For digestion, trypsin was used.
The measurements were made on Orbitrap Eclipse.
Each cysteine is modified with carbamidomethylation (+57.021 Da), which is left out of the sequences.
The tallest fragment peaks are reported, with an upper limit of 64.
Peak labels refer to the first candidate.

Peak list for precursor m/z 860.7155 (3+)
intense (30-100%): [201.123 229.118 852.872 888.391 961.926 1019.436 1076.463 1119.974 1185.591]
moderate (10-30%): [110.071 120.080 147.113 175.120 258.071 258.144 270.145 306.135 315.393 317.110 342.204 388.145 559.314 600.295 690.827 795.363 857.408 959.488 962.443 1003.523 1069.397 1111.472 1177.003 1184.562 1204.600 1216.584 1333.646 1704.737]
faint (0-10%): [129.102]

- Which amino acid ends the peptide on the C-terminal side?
  Residue: lysine (K).

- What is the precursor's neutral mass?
  From (m/z − 1.00728) × 3 we get 2579.125 Da.

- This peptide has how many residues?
  It has 22 residues.

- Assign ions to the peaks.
  y1 (147.113), y8 (959.488), y10 (1216.584), y13²⁺ (795.363), y14 (1704.737), y14²⁺ (852.872), y15²⁺ (888.391), y16²⁺ (961.926), y17²⁺ (1019.436), y18²⁺ (1076.463), y19²⁺ (1119.974), b2 (229.118), b3 (342.204), y1-H2O (129.102), y2-NH3 (258.144), y5-H2O (600.295), y19-NH3²⁺ (1111.472), a2 (201.123), int SND (317.110), immonium F (120.080)

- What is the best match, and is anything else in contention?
  DLLSNDFADDEEEQNARDEVQK [99%]

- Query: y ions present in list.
  y1, y8, y10, y13, y14, y15, y16, y17, y18 and y19.

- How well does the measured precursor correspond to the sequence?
  Since the calculated m/z is 860.7159, the error works out to -0.5 ppm.

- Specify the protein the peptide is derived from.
  HEAT repeat-containing protein 1 (TGME49_311030, A0A125YY44), residues 3288 to 3309.